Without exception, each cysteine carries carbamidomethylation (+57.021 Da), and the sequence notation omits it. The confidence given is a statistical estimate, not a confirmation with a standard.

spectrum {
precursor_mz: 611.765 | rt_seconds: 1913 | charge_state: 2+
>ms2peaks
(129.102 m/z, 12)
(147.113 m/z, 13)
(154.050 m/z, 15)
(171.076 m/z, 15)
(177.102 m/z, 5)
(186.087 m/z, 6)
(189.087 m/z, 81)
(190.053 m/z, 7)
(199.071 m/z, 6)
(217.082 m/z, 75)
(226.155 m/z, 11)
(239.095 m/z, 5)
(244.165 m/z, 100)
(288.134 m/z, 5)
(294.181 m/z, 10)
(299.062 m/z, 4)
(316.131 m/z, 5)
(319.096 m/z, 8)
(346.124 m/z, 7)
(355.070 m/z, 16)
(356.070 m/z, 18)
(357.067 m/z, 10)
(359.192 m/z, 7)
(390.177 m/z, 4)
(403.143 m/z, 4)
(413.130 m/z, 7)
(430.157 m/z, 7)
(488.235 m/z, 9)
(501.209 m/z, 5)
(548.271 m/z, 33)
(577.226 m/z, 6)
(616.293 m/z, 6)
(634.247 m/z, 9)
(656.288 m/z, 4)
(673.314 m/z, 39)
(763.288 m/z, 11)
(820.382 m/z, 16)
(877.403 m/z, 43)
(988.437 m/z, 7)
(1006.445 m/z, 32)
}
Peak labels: [(147.113, "y1+"), (244.165, "y2+"), (359.192, "y3+"), (488.235, "y4+"), (616.293, "y5+"), (673.314, "y6+"), (820.382, "y7+"), (877.403, "y8+"), (1006.445, "y9+"), (217.082, "b2+"), (346.124, "b3+"), (403.143, "b4+"), (129.102, "y1-H2O+"), (226.155, "y2-H2O+"), (656.288, "y6-NH3+"), (988.437, "y9-H2O+"), (199.071, "b2-H2O+"), (189.087, "a2+"), (186.087, "int(GQ)"), (390.177, "int(GFGQ)"), (430.157, "int(GQED)")]
Candidate peptides:
1) SEEGFGQEDPK [confident, 99%]
Modified residues: none
Chemical formula: C51H75N13O22
Theoretical neutral mass: 1221.5150 Da
Bond coverage: 9 of 10
Observed mass: 1221.515 Da

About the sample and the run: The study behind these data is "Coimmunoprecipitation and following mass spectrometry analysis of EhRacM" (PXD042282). The sample was sourced from Entamoeba histolytica HM-1:IMSS. Sample conditions: strain: HM-1:IMSS; material: trophozoites; genotype: HA-EhRacM overexpression; treatment: DSP crosslinking; medium: BIS medium; extract: anti-HA co-immunoprecipitation eluate. Protease used: trypsin. MS instrument: Orbitrap Fusion Lumos.